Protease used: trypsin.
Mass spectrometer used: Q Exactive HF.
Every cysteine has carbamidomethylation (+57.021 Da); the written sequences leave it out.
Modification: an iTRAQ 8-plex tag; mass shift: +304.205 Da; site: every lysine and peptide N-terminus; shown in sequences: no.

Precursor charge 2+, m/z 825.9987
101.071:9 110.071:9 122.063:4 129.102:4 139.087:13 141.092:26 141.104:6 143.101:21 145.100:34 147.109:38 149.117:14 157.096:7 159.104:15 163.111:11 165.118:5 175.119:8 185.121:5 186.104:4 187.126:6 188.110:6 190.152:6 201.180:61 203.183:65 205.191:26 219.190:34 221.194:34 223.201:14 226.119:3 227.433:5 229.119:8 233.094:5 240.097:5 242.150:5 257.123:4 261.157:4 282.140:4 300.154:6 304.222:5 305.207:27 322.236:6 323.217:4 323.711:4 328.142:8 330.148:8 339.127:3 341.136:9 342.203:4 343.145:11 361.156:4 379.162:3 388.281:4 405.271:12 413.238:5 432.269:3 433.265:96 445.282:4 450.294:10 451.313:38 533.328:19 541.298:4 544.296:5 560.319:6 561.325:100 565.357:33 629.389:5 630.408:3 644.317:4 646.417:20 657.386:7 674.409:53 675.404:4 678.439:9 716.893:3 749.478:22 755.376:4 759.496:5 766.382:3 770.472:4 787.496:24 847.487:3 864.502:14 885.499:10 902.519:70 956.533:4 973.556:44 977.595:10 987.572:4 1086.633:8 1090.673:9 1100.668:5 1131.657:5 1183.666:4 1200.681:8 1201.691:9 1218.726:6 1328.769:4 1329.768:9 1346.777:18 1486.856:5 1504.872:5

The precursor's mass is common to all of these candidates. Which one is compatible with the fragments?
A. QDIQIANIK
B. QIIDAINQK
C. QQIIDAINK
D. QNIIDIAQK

C, sequence QQIIDAINK. Matched b and y ions stand at 8 for A, 4 for B, 16 for C and 4 for D.

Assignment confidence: 0.99
Interpreted peaks:
immonium Q	101.071
QI internal	242.150
IDA internal	300.154
a1+	405.271
IIDA internal	413.238
b1+	433.265
y1+	451.313
a2+	533.328
b2-NH3+	544.296
b2+	561.325
y2+	565.357
a3+	646.417
b3-NH3+	657.386
b3+	674.409
y3+	678.439
y4+	749.478
a4+	759.496
b4-NH3+	770.472
b4+	787.496
y5+	864.502
b5-NH3+	885.499
b5+	902.519
b6-NH3+	956.533
b6+	973.556
y6+	977.595
b7+	1086.633
y7+	1090.673
b8-NH3+	1183.666
b8+	1200.681
y8-NH3+	1201.691
y8+	1218.726